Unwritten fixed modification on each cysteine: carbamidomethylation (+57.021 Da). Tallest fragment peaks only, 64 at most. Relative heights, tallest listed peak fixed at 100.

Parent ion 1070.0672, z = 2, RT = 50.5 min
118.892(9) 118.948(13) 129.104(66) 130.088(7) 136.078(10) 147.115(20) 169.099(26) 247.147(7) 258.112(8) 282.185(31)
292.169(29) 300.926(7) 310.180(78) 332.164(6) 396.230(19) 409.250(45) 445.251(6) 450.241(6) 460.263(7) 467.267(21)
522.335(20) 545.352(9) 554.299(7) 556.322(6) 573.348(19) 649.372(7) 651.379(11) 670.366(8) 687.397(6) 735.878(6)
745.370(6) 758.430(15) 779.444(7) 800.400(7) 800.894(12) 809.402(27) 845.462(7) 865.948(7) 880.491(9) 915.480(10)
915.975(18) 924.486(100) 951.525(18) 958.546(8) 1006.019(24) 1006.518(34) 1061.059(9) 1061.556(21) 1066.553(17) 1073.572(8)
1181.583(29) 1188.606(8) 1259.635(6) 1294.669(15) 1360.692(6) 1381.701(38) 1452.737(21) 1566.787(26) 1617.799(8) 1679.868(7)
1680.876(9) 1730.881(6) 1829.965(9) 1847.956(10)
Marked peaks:
y1+	147.115
y2+	310.180
y3+	409.250
y4+	522.335
y5+	651.379
y6+	779.444
y7+	880.491
y8+	951.525
y9+	1066.553
y10+	1181.583
y11+	1294.669
y12+	1381.701
y13+	1452.737
y14+	1566.787
y15+	1679.868
y17+	1847.956
y17++	924.486
y18++	1006.019
b2+	292.169
b4+	460.263
b5+	573.348
b6+	687.397
b7+	758.430
b8+	845.462
b9+	958.546
b10+	1073.572
b11+	1188.606
b12+	1259.635
b13+	1360.692
b15+	1617.799
b15++	809.402
b16+	1730.881
b16++	865.948
b17+	1829.965
b17++	915.480
y1-H2O+	129.104
y1-NH3+	130.088
y17-NH3++	915.975
b5-NH3+	556.322
b6-NH3+	670.366
b14-H2O++	735.878
b15-H2O++	800.400
b15-NH3++	800.894
a5+	545.352
precursor-H2O++	1061.059
precursor-NH3++	1061.556
int PA	169.099
int QE	258.112
int PAL	282.185
int YPA	332.164
int PALN	396.230
int YPAL	445.251
int PALNA	467.267
int PALNAS	554.299
imm. Y	136.078
y18++ 13C	1006.518
y15+ 13C	1680.876
Proposed sequence: KYPALNASIDDATQEIVYK
Assignment confidence: 0.99
Precursor error: +14.2 ppm
Explained intensity: 95%
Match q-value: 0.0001
Neutral mass: 2138.120 Da
Stretches of unproven order: P3-A4

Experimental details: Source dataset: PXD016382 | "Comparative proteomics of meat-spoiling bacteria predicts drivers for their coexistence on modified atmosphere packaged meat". Recorded for this sample: material: bacterial cells; medium: meat simulation medium; time: exponential growth phase. Proteolysis: trypsin. For these measurements the instrument was Q Exactive HF-X and fragmentation was done by HCD.